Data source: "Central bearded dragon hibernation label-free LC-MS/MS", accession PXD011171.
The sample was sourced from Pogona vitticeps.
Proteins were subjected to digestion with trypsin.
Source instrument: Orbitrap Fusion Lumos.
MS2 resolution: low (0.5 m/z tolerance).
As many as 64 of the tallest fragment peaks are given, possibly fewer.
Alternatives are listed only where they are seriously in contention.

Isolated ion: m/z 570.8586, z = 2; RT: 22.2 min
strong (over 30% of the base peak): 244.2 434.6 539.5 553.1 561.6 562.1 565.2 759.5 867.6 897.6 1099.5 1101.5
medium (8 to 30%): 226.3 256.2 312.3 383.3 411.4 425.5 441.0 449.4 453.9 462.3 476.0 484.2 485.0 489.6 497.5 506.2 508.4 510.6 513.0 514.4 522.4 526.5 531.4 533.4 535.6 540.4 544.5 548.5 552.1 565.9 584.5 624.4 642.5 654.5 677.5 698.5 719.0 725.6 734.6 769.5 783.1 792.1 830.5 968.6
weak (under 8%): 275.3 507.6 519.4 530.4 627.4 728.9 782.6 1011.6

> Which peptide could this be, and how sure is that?
ATTPKKAAKPK (0.99)

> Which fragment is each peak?
- y2-H2O, 226.3
- y2, 244.2
- b3-H2O, 256.2
- y8++, 434.6
- y9++, 485.0
- y5, 514.4
- y10++, 535.6
- precursor-H2O++, 562.1
- b6, 627.4
- y6, 642.5
- b7, 698.5
- b8, 769.5
- y8, 867.6
- b9, 897.6
- y9, 968.6